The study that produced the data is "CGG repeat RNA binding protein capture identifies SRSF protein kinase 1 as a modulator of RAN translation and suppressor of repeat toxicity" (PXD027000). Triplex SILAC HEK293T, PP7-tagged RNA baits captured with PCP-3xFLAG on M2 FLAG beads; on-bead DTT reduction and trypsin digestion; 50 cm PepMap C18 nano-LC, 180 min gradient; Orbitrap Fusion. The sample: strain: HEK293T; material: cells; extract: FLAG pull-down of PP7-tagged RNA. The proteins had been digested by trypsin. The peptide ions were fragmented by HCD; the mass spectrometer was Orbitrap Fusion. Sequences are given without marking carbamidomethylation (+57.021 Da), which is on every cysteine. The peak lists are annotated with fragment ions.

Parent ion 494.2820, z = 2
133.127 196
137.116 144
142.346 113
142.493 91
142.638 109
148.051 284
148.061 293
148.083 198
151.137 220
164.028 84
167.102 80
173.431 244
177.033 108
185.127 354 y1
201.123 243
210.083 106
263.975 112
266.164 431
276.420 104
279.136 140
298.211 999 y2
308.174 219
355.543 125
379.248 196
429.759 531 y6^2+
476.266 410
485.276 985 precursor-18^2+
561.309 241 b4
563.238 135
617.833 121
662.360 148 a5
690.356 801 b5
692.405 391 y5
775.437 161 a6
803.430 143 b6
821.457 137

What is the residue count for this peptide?
7 residues long.

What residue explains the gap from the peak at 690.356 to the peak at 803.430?
That is a gap of 113.074, so it matches leucine or isoleucine (L/I) (residue mass 113.084).

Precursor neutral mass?
Neutral mass: 986.549 Da; formula: (m/z − 1.00728) × 2.

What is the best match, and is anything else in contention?
ER[Label:13C(6)15N(4)]K[Label:13C(6)15N(2)]EELR[Label:13C(6)15N(4)]
Assignment confidence: 99%

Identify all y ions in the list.
y1, y2, y5 and y6.